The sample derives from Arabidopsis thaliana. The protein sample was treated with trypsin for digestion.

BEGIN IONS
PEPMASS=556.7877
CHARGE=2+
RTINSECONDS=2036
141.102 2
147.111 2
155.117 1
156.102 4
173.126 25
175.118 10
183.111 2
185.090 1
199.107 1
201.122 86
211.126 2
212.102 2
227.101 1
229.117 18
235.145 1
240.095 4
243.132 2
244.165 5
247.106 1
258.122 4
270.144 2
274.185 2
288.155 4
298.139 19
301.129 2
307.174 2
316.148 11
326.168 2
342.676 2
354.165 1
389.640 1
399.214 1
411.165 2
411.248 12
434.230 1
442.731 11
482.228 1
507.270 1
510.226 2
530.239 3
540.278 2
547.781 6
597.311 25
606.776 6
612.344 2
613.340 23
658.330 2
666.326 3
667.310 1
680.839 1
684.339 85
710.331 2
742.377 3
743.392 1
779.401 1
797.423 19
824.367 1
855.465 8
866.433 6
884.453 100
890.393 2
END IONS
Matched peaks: y1 (175.118), a2 (201.122), b2 (229.117), y2 (274.185), a3 (288.155), b3-H2O (298.139), b3 (316.148), y6^2 (342.676), y7^2 (399.214), y3 (411.248), y8^2 (442.731), p-H2O^2 (547.781), y5 (597.311), y6-H2O (666.326), y6-NH3 (667.310), y6 (684.339), y7 (797.423), y8 (884.453)
Call: DISLSGEHVR
How sure: confident
Monoisotopic mass: 1111.5622 Da | Precursor error: -1.2 ppm | Matched intensity: 74% | Neutral mass: 1111.561 Da | Residues whose order the peaks leave open: D1-I2, G6-E7